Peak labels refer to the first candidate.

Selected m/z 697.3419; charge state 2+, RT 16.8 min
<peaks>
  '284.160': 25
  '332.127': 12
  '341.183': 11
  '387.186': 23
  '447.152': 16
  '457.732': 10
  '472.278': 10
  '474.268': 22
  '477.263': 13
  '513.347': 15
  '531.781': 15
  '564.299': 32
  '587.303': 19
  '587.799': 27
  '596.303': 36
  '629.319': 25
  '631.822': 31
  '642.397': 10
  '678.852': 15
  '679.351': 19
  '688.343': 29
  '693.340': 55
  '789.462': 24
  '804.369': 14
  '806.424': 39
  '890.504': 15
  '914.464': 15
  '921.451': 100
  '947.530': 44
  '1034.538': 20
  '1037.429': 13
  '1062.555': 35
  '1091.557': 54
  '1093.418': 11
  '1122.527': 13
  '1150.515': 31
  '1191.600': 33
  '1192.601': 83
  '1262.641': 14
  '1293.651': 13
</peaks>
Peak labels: 332.127 (b3), 447.152 (b4), 474.268 (y8 2+), 513.347 (y4), 531.781 (y9 2+), 587.303 (y10-H2O 2+), 596.303 (y10 2+), 631.822 (y11 2+), 642.397 (y5), 688.343 (prec-H2O 2+), 789.462 (y6), 890.504 (y7), 947.530 (y8), 1037.429 (b9), 1062.555 (y9), 1122.527 (a10), 1150.515 (b10), 1191.600 (y10), 1262.641 (y11)
Candidate sequences:
1) MAEDGTFERLPK - secure
Theoretical neutral mass: 1392.6708 Da; Explained intensity: 41%; Backbone bonds with an ion: 10 of 11; Protein: Small ribosomal subunit protein uS2 (rpsB, Q1D1H9); Protein positions: 123-134
Another precursor seems to contribute: VTTGLDIESGSVSK, charge 2, m/z 696.86; its peaks: 472.278 (b5), 477.263 (y5), 564.299 (y6), 693.340 (y7), 806.424 (y8), 921.451 (y9), 1034.538 (y10), 1091.557 (y11), 1192.601 (y12), 1293.651 (y13)

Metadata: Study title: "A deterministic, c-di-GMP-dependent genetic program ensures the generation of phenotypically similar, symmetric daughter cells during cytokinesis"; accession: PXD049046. Sample source (organism): Myxococcus xanthus. Proteolysis: trypsin. These are HCD spectra acquired on Orbitrap Exploris 480.